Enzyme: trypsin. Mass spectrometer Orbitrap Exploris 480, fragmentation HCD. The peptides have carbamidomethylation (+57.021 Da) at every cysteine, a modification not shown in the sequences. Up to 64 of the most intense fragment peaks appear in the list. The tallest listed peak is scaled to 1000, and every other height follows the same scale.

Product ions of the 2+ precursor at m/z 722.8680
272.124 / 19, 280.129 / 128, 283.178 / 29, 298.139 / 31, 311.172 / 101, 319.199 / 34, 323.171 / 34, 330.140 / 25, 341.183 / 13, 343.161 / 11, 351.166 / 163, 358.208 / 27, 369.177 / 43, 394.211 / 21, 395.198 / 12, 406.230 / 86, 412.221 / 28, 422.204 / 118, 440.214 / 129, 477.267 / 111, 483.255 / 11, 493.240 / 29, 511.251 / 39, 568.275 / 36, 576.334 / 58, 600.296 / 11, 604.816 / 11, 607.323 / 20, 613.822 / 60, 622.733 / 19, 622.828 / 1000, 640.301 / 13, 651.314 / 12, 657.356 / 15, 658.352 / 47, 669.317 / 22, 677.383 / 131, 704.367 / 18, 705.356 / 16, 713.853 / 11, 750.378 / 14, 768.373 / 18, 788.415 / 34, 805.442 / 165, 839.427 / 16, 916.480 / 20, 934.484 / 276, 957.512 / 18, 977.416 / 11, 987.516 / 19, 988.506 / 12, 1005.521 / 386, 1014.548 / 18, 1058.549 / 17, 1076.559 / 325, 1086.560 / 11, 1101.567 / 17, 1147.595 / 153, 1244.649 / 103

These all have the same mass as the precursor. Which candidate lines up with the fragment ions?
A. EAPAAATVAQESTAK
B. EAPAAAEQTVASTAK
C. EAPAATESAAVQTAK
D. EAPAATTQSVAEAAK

EAPAAAEQTVASTAK, labeled B.

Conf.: very high
Interpreted peaks:
* 319.20 = y3
* 406.23 = y4
* 477.27 = y5
* 576.33 = y6
* 677.38 = y7
* 805.44 = y8
* 934.48 = y9
* 1005.52 = y10
* 1076.56 = y11
* 1147.60 = y12
* 1244.65 = y13
* 622.83 = y13++
* 658.35 = y14++
* 298.14 = b3
* 369.18 = b4
* 440.21 = b5
* 511.25 = b6
* 788.42 = y8-NH3
* 916.48 = y9-H2O
* 987.52 = y10-H2O
* 1058.55 = y11-H2O
* 613.82 = y13-H2O++
* 280.13 = b3-H2O
* 351.17 = b4-H2O
* 422.20 = b5-H2O
* 493.24 = b6-H2O
* 341.18 = a4
* 412.22 = a5
* 483.26 = a6
* 272.12 = internal-AAE
* 311.17 = internal-APAA
* 343.16 = internal-AAAE
* 568.28 = internal-PAAAEQ